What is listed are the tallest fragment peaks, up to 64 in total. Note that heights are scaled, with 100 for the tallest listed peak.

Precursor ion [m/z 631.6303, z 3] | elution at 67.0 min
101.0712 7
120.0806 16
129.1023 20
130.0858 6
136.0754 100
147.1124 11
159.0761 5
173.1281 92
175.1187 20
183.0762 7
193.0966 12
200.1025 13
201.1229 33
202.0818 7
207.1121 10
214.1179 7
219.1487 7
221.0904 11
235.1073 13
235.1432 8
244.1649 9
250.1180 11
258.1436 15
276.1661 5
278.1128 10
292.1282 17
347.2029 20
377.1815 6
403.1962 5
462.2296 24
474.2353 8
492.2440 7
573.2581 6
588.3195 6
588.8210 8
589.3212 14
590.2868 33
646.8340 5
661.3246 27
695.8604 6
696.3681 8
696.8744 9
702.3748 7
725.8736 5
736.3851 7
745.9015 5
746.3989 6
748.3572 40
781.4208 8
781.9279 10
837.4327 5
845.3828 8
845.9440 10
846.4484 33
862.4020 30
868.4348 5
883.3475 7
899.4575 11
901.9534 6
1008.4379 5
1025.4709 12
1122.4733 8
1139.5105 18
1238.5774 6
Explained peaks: {"175.1187": "y1", "276.1661": "y2", "347.2029": "y3", "462.2296": "y4", "590.2868": "y5", "661.3246": "y6", "748.3572": "y7", "862.4020": "y8", "1025.4709": "y9", "1139.5105": "y10", "1238.5774": "y11", "201.1229": "b2", "258.1436": "b3", "492.2440": "b5", "573.2581": "y5-NH3", "1008.4379": "y9-NH3", "1122.4733": "y10-NH3", "403.1962": "b4-H2O", "474.2353": "b5-H2O", "173.1281": "a2", "159.0761": "int. SA", "193.0966": "int. GY-CO", "200.1025": "int. AQ", "202.0818": "int. NS", "207.1121": "int. YA-CO", "214.1179": "int. VN", "221.0904": "int. GY", "235.1073": "int. YA", "250.1180": "int. NY-CO", "278.1128": "int. NY", "292.1282": "int. GYA", "377.1815": "int. YVN", "101.0712": "immonium Q", "136.0754": "immonium Y"}
Call: SLGYAYVNYNSAQDATR
Confidence in the match: 0.99
Other contenders: none found
Formula: C82H121N23O29
Precursor error: -0.5 ppm
Matched intensity: 70%
Observed mass: 1891.869 Da
Order taken from the database: S1-L2, Y4-A5

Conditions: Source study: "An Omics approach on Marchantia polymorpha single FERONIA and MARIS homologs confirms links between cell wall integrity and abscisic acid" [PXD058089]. Organism of origin: Marchantia polymorpha. The sample: run type: fraction series; material: thallus with rhizoids; pooled conditions: Tak-1, Tak-2, Mpfer-1, Mpmri-1; extract: strong cation exchange fractionation; fraction: SCX fraction 7. Digestion protease: trypsin. Instrument = Q Exactive Plus; fragmentation = HCD.